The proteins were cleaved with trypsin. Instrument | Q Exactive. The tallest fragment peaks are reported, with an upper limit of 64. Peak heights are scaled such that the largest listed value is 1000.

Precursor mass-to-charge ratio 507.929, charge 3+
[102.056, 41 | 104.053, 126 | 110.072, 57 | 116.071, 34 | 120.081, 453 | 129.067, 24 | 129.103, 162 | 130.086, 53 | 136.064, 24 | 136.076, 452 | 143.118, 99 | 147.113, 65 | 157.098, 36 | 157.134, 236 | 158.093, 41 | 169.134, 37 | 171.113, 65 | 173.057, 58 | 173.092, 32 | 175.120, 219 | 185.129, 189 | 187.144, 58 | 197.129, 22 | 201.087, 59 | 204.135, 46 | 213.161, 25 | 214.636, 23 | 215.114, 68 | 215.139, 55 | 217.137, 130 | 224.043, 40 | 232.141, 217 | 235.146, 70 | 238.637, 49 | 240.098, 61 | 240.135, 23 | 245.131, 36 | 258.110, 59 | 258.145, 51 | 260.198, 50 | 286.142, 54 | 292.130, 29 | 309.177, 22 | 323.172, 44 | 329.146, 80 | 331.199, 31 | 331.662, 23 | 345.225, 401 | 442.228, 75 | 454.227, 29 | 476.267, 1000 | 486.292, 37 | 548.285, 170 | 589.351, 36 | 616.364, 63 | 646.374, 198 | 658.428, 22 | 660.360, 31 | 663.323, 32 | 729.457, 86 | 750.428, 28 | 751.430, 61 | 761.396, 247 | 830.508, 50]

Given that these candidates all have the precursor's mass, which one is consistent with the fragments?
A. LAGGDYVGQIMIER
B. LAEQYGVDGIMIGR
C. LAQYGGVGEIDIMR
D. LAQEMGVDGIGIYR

Select B (LAEQYGVDGIMIGR).

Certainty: confident
Fragment matches:
y1	175.12
y2	232.14
y3	345.23
y4	476.27
y4²⁺	238.64
y5	589.35
y6	646.37
b2	185.13
b4	442.23
y1-NH3	158.09
y2-NH3	215.11
a2	157.13
prec²⁺	761.40
int. GV-CO	129.10
int. GI-CO	143.12
int. GV	157.10
int. GI	171.11
int. DG	173.06
int. AE-CO	173.09
int. AE	201.09
int. IM-CO	217.14
int. EQ-H2O	240.10
int. IM	245.13
int. EQ	258.11
int. DGI	286.14
int. QY	292.13
int. AEQ	329.15
imm(E)	102.06
imm(M)	104.05
imm(Y)	136.08